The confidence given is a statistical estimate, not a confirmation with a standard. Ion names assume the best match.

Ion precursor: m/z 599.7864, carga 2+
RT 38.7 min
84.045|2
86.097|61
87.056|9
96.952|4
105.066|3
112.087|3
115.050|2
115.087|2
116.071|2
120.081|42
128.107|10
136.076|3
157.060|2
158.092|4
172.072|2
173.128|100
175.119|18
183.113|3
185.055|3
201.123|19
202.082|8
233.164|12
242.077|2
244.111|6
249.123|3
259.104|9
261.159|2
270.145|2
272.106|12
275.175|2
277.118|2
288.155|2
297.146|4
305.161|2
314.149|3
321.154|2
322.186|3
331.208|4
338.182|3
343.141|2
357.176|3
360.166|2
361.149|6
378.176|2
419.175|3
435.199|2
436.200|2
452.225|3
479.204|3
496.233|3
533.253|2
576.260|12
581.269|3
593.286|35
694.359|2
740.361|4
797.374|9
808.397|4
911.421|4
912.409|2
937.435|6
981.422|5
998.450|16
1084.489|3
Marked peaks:
* 175.119 = y1
* 322.186 = y2
* 496.233 = y3
* 593.286 = y4
* 797.374 = y6
* 911.421 = y7
* 998.450 = y8
* 201.123 = b2
* 288.155 = b3
* 158.092 = y1-NH3
* 305.161 = y2-NH3
* 479.204 = y3-NH3
* 576.260 = y4-NH3
* 981.422 = y8-NH3
* 183.113 = b2-H2O
* 270.145 = b3-H2O
* 173.128 = a2
* 172.072 = int(NG)
* 202.082 = int(SN)
* 244.111 = int(PC(pam)-CO)
* 259.104 = int(SNG)
* 272.106 = int(PC(pam))
* 419.175 = int(FPC(pam))
* 86.097 = imm L/I
* 87.056 = imm N
* 112.087 = imm R-NH3
* 120.081 = imm F
Possible peptides:
#1 SISNGFPC(pam)FR [90%]
Formula: C53H79N15O15S
Monoisotopic mass: 1197.5601 Da
Precursor mass error: -1.5 ppm
Explained intensity: 77%
Backbone bonds with an ion: 7 of 9
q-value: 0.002
Stretches of unproven order: S1-I2, G5-F6

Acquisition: The protease used was trypsin. Fragmentation method: HCD.